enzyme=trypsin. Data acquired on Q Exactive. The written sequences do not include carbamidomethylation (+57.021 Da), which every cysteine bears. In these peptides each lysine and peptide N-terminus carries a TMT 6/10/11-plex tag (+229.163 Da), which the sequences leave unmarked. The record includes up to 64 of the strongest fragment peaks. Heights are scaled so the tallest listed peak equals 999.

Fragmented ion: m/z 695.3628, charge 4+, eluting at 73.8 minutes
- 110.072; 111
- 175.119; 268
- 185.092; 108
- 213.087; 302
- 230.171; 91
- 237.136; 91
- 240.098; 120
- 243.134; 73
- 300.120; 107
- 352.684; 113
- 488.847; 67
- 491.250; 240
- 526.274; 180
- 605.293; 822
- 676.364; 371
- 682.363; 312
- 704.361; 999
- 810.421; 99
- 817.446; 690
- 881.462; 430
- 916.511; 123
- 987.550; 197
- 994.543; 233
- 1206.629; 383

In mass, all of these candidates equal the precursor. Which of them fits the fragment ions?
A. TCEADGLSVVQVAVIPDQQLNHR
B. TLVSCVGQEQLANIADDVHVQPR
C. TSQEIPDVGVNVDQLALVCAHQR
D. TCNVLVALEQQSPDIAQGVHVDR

It's D: TCNVLVALEQQSPDIAQGVHVDR. b and y ion matches: 2 for A, 1 for B, 1 for C and 13 for D.

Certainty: almost certain, 99%
Interpreted peaks: 704.361 b4; 605.293 b3; 817.446 b5; 881.462 y8; 1206.629 y11; 676.364 a4; 682.363 y6; 213.087 internal PD; 175.119 y1; 491.250 b2; 994.543 y9; 987.550 b7; 526.274 y4; 916.511 b6; 110.072 imm. H; 185.092 internal SP; 300.120 internal SPD; 810.421 y7; 237.136 internal VH; 230.171 intact tag; 243.134 internal LE